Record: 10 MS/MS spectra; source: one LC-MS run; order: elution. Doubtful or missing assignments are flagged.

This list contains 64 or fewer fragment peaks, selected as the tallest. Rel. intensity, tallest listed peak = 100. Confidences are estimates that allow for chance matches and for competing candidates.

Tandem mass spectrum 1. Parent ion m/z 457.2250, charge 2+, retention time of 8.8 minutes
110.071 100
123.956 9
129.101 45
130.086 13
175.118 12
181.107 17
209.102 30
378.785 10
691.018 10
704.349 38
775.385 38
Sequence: HAAQC[+71.0371]VGR picked at isotope +1
Confidence: 75%
Lower-ranked matches: other (confidence 25%)
Observed mass: 912.435 Da (M+1 peak)
Explained peaks: 110.071 [immonium H]; 175.118 [y1]; 181.107 [a2]; 209.102 [b2]; 704.349 [y6]; 775.385 [y7]

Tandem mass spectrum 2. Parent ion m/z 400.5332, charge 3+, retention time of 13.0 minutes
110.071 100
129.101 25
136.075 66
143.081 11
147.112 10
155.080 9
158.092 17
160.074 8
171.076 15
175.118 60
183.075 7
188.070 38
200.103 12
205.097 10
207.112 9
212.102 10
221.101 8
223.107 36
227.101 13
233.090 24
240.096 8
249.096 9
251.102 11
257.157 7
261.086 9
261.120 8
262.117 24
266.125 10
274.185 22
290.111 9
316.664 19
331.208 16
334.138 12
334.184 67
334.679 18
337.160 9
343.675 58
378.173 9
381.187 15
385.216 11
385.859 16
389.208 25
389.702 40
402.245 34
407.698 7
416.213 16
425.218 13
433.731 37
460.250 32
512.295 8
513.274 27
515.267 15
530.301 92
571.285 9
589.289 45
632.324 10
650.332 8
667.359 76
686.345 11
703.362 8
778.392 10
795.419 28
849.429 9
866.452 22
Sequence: T[Dehydrated]SYAQHQQVR
Confidence: 55%
Lower-ranked matches: TS[Dehydrated]YAQHQQVR (confidence 35%)
Too few site-determining ions to place the modification firmly.
Observed mass: 1198.578 Da
Explained peaks, assuming the first: 110.071 [immonium H]; 136.075 [immonium Y]; 143.081 [a2]; 158.092 [y1-NH3]; 171.076 [b2]; 175.118 [y1]; 200.103 [AQ internal]; 223.107 [SY-CO internal]; 233.090 [SY-H2O internal]; 251.102 [SY internal]; 257.157 [y2-NH3]; 266.125 [QH internal]; 274.185 [y2]; 334.138 [b3]; 334.184 [y5++]; 337.160 [AQH internal]; 385.216 [y3-NH3]; 389.702 [y6-NH3++]; 402.245 [y3]; 425.218 [y7-NH3++]; 433.731 [y7++]; 512.295 [y4-H2O]; 513.274 [y4-NH3]; 515.267 [y8++]; 530.301 [y4]; 650.332 [y5-NH3]; 667.359 [y5]; 778.392 [y6-NH3]; 795.419 [y6]; 849.429 [y7-NH3]; 866.452 [y7]

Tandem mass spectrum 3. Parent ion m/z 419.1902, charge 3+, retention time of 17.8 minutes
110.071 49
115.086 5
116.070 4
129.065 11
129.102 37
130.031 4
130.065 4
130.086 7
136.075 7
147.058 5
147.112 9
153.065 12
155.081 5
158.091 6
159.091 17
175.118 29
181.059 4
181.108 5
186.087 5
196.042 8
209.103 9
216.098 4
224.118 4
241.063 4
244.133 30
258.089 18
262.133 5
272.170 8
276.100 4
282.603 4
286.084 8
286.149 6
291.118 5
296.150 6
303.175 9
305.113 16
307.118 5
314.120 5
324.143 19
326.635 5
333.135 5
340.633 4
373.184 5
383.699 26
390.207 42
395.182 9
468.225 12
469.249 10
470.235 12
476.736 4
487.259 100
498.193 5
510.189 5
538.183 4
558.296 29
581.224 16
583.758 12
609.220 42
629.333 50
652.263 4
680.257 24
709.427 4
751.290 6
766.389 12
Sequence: EC[+71.0371]WHAAPSQR
Confidence: 90%
Observed mass: 1254.549 Da
Explained peaks: 110.071 [immonium H]; 158.091 [y1-NH3]; 159.091 [immonium W]; 175.118 [y1]; 181.108 [HA-CO internal]; 209.103 [HA internal]; 216.098 [SQ internal]; 244.133 [y4++]; 276.100 [a2]; 286.084 [b2-H2O]; 286.149 [y2-NH3]; 296.150 [WH-CO internal]; 303.175 [y2]; 305.113 [b4-H2O++]; 314.120 [b4++]; 324.143 [WH internal]; 340.633 [b5-H2O++]; 373.184 [y3-NH3]; 383.699 [y7++]; 390.207 [y3]; 395.182 [WHA internal]; 468.225 [y8-NH3++]; 469.249 [y4-H2O]; 470.235 [y4-NH3]; 476.736 [y8++]; 487.259 [y4]; 558.296 [y5]; 609.220 [b4-H2O]; 629.333 [y6]; 680.257 [b5-H2O]; 751.290 [b6-H2O]; 766.389 [y7]

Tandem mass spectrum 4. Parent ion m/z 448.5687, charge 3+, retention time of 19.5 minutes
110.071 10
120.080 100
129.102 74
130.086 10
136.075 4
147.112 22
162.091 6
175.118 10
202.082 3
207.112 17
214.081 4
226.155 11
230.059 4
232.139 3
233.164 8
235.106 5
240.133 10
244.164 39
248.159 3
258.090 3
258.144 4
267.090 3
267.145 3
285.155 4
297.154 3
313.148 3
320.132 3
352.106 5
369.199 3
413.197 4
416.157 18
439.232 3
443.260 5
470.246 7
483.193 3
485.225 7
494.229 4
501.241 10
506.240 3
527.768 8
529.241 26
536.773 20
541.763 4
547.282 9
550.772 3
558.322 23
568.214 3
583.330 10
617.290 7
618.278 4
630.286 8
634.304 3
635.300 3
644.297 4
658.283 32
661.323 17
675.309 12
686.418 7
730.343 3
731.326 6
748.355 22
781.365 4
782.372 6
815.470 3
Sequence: M[Oxidation]QAS[Dehydrated]IEKGGSLPK
Confidence: 55%
Lower-ranked matches: M[Oxidation]QASIE[Dehydrated]KGGSLPK (confidence 30%); other (confidence 15%)
Too few site-determining ions to place the modification firmly.
Observed mass: 1342.684 Da
Explained peaks, assuming the first: 129.102 [y1-H2O]; 130.086 [y1-NH3]; 147.112 [y1]; 202.082 [GGS internal]; 226.155 [y2-H2O]; 240.133 [GSL-H2O internal]; 244.164 [y2]; 258.090 [b2-H2O]; 258.144 [GSL internal]; 413.197 [b8-H2O++]; 416.157 [b4]; 485.225 [b10-H2O++]; 494.229 [b10++]; 529.241 [b5]; 541.763 [b11-H2O++]; 550.772 [b11++]; 558.322 [y6]; 630.286 [a6]; 658.283 [b6]; 686.418 [y7]

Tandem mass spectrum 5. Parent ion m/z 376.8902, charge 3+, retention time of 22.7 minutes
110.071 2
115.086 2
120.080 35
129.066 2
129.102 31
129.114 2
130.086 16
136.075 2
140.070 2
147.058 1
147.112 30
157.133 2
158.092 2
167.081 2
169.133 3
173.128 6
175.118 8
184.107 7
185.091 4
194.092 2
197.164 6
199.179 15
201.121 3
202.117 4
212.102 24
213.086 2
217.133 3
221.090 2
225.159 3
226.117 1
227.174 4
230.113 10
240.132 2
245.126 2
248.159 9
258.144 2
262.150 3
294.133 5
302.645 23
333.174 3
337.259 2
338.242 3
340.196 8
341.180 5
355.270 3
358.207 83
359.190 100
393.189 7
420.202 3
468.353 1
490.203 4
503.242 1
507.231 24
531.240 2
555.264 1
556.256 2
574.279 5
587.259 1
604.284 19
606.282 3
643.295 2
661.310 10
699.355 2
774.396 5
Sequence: KLLLSAT[Dehydrated]SGEK
Confidence: 70%
Lower-ranked matches: KLLLS[Dehydrated]ATSGEK (confidence 5%); KLLLSATS[Dehydrated]GEK (confidence 5%); other (confidence 20%)
Too few site-determining ions to place the modification firmly.
Observed mass: 1127.649 Da
Explained peaks, assuming the first: 129.102 [y1-H2O]; 130.086 [y1-NH3]; 147.112 [y1]; 169.133 [b3-H2O++]; 225.159 [b2-NH3]; 258.144 [y2-H2O]; 333.174 [y3]; 337.259 [b3-H2O]; 338.242 [b3-NH3]; 355.270 [b3]; 420.202 [y4]; 468.353 [b4]; 503.242 [y5]; 574.279 [y6]; 643.295 [y7-H2O]; 661.310 [y7]; 774.396 [y8]

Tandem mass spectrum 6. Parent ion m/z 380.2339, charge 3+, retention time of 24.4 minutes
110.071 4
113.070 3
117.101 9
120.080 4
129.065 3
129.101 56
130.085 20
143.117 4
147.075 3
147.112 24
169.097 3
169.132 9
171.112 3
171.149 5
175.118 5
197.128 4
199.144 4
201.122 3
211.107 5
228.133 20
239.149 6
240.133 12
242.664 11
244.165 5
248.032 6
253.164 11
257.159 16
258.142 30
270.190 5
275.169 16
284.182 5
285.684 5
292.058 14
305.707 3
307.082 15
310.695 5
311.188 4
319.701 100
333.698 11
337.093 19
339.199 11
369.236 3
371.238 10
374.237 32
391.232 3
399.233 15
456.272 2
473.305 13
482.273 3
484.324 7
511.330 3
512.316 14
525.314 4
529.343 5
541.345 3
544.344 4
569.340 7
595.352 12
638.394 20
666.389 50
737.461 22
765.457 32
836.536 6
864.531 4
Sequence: IRELT[Dehydrated]AVVQK
Confidence: 90%
Theoretical neutral mass: 1137.6870 Da; Observed mass: 1137.680 Da
Explained peaks: 129.101 [y1-H2O]; 130.085 [y1-NH3]; 147.112 [y1]; 253.164 [b2-NH3]; 257.159 [y2-H2O]; 258.142 [y2-NH3]; 270.190 [b2]; 275.169 [y2]; 333.698 [b6++]; 371.238 [a3]; 374.237 [y3]; 399.233 [b3]; 473.305 [y4]; 484.324 [a4]; 512.316 [b4]; 544.344 [y5]; 595.352 [b5]; 638.394 [a6]; 666.389 [b6]; 737.461 [a7]; 765.457 [b7]; 836.536 [a8]; 864.531 [b8]

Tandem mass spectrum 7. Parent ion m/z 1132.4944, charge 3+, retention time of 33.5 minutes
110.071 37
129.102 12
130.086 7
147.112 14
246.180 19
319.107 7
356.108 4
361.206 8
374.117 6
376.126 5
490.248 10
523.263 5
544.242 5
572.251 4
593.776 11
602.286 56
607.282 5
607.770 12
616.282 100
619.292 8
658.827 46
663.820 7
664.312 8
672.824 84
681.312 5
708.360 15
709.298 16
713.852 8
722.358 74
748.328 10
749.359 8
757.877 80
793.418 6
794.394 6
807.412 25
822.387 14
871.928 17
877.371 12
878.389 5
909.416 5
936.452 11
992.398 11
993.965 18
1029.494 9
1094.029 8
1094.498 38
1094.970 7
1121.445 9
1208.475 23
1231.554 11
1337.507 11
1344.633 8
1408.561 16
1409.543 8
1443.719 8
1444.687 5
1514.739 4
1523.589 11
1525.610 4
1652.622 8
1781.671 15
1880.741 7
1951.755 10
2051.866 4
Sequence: C[+71.0371]GSGPVHISGQHLVAVEEDAESEDEEEEDVK picked at isotope +1
Confidence: 90%
Observed mass: 3394.461 Da (M+1 peak)
Explained peaks: 110.071 [immonium H]; 129.102 [y1-H2O]; 130.086 [y1-NH3]; 147.112 [y1]; 246.180 [y2]; 319.107 [b3]; 356.108 [EED-H2O internal]; 361.206 [y3]; 374.117 [EED internal]; 376.126 [b4]; 490.248 [y4]; 572.251 [b6]; 607.282 [b12-H2O++]; 607.770 [b12-NH3++]; 616.282 [b12++]; 619.292 [y5]; 663.820 [b13-H2O++]; 664.312 [b13-NH3++]; 672.824 [b13++]; 681.312 [a7]; 709.298 [b7]; 713.852 [b14-NH3++]; 722.358 [b14++]; 748.328 [y6]; 749.359 [b15-NH3++]; 757.877 [b15++]; 794.394 [a8]; 807.412 [b16++]; 822.387 [b8]; 871.928 [b17++]; 877.371 [y7]; 909.416 [b9]; 936.452 [b18++]; 992.398 [y8]; 993.965 [b19++]; 1029.494 [b20++]; 1094.498 [b11]; 1121.445 [y9]; 1208.475 [y10]; 1231.554 [b12]; 1337.507 [y11]; 1344.633 [b13]; 1408.561 [y12]; 1443.719 [b14]; 1514.739 [b15]; 1523.589 [y13]; 1652.622 [y14]; 1781.671 [y15]; 1880.741 [y16]; 1951.755 [y17]

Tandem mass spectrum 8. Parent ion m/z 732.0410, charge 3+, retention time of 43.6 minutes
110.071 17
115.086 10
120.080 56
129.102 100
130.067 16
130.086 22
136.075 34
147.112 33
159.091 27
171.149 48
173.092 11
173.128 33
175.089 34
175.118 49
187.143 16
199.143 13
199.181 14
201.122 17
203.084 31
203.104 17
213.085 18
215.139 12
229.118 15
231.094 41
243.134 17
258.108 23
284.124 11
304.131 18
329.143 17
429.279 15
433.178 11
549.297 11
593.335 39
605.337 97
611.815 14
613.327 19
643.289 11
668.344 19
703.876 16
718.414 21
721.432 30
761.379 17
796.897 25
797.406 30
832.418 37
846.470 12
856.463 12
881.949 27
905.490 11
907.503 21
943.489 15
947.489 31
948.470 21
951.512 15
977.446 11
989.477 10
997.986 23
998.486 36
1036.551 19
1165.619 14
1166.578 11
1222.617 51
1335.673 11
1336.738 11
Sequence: VVSDRWLSC[+71.0371]ETQLPVSFR picked at isotope +1
Confidence: 85%
Lower-ranked matches: other (confidence 15%)
Observed mass: 2193.101 Da (M+1 peak)
Explained peaks: 120.080 [immonium F]; 159.091 [immonium W]; 171.149 [a2]; 175.118 [y1]; 199.143 [b2]; 605.337 [y5]; 718.414 [y6]; 846.470 [y7]; 856.463 [b7]; 943.489 [b8]; 989.477 [y16-NH3++]; 997.986 [y16++]; 998.486 [y16++ isotope]

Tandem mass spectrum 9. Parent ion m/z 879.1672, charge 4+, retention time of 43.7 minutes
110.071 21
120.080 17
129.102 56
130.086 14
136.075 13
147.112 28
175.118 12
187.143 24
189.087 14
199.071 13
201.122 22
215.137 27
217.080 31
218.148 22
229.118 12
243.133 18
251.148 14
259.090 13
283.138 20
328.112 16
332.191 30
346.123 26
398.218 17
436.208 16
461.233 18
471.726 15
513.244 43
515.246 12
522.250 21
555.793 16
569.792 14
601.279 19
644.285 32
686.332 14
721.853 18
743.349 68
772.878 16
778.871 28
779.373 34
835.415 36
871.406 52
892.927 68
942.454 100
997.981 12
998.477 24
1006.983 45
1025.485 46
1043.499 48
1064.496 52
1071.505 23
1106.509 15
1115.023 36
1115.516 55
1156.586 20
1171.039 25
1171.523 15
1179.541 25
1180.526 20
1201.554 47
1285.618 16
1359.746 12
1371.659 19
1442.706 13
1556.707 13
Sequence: KEEQEVQATLESEEVDLNAGLHGNW[Dioxidation]TLENAK
Confidence: 85%
Lower-ranked matches: other (confidence 15%)
Theoretical neutral mass: 3512.6543 Da; Observed mass: 3512.640 Da
Explained peaks: 110.071 [immonium H]; 129.102 [y1-H2O]; 130.086 [y1-NH3]; 147.112 [y1]; 187.143 [TL-CO internal]; 189.087 [ES-CO internal]; 199.071 [ES-H2O internal]; 201.122 [y2-NH3]; 215.137 [TL internal]; 217.080 [ES internal]; 218.148 [y2]; 229.118 [EV internal]; 243.133 [LE internal]; 251.148 [LH internal]; 259.090 [EE internal]; 328.112 [ESE-H2O internal]; 332.191 [y3]; 346.123 [ESE internal]; 436.208 [b7++]; 461.233 [y4]; 471.726 [b8++]; 513.244 [b9-H2O++]; 515.246 [b4]; 522.250 [b9++]; 569.792 [b10-H2O++]; 601.279 [y10++]; 644.285 [b5]; 686.332 [y12++]; 721.853 [y13++]; 743.349 [b6]; 778.871 [y14++]; 779.373 [y14++ isotope]; 835.415 [y15++]; 871.406 [b7]; 892.927 [y16++]; 942.454 [b8]; 997.981 [y18-H2O++]; 998.477 [y18-NH3++]; 1006.983 [y18++]; 1025.485 [b9-H2O]; 1043.499 [b9]; 1064.496 [y9]; 1071.505 [y19++]; 1106.509 [y20-NH3++]; 1115.023 [y20++]; 1115.516 [y20++ isotope]; 1156.586 [b10]; 1171.039 [y21-NH3++]; 1179.541 [y21++]; 1201.554 [y10]; 1285.618 [b11]; 1371.659 [y12]; 1442.706 [y13]

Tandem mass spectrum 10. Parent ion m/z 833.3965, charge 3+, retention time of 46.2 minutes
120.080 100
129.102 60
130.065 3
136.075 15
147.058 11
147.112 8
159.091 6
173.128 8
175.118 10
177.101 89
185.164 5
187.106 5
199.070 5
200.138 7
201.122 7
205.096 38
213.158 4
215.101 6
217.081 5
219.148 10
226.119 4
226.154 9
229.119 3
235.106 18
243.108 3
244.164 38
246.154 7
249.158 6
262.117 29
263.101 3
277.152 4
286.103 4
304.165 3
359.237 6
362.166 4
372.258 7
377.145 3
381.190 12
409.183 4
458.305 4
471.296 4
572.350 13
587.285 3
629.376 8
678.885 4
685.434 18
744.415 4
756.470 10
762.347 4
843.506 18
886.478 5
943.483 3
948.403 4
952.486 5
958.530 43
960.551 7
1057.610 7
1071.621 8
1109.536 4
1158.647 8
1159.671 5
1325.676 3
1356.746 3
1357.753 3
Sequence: YLNQNEGEC[+71.0371]SESLDSALNVLAR picked at isotope +2
Confidence: 90%
Observed mass: 2497.168 Da (M+2 peak)
Explained peaks: 136.075 [immonium Y]; 175.118 [y1]; 246.154 [y2]; 249.158 [a2]; 277.152 [b2]; 359.237 [y3]; 458.305 [y4]; 572.350 [y5]; 685.434 [y6]; 756.470 [y7]; 762.347 [b6]; 843.506 [y8]; 948.403 [b8]; 958.530 [y9]; 1071.621 [y10]; 1158.647 [y11]

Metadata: Biological source: Homo sapiens. Recorded for this sample: strain: A549; material: cell lysate immunoprecipitate; extract: anti-FLAG immunoprecipitation. For digestion, trypsin was used. Tandem mass spectra were obtained on Orbitrap Exploris 480 by means of HCD fragmentation.